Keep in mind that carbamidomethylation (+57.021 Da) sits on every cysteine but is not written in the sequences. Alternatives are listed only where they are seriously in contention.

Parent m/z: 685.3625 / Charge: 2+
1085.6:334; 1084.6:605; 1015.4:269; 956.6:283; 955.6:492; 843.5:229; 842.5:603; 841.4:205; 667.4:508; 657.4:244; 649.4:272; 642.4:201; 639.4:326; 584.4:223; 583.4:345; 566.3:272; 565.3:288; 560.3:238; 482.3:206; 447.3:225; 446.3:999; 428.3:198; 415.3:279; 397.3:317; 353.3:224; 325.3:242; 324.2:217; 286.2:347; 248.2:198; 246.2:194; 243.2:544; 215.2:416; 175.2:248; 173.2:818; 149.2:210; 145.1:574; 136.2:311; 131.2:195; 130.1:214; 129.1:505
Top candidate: TAIEICVHPTTK - very high, 99%
Intensity explained: 56% | Bond coverage: 7 of 11 | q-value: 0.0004 | Protein: Tricarboxylate carrier, putative (Tb09.160.2910, Q38FB0) | Precursor neutral mass: 1368.710 Da | Order taken from the database: T1-A2, C6-V7, P9-T10, T11-K12
Peak labels: 129.1 is y1-H2O, 145.1 is a2, 173.2 is b2, 248.2 is y2, 286.2 is b3, 397.3 is b4-H2O, 415.3 is b4, 428.3 is y4-H2O, 446.3 is y4, 447.3 is y4 iso1, 565.3 is y5-H2O, 583.4 is y5, 842.5 is y7, 843.5 is y7 iso1, 955.6 is y8, 956.6 is y8 iso1, 1084.6 is y9, 1085.6 is y9 iso1

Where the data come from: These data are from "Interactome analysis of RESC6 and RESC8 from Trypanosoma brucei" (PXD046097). Organism: Trypanosoma brucei. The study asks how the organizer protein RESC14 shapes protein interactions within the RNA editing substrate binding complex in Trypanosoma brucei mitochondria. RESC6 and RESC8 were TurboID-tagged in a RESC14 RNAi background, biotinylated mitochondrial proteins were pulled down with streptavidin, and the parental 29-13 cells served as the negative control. Experimental condition: strain: procyclic form 29-13; material: mitochondrial extract; extract: streptavidin pulldown of biotinylated proteins; genotype: parental (no TurboID). Enzyme used for proteolysis: trypsin. Setup: Orbitrap Fusion Lumos, HCD. The fragment scans are low resolution (about ±0.5 m/z).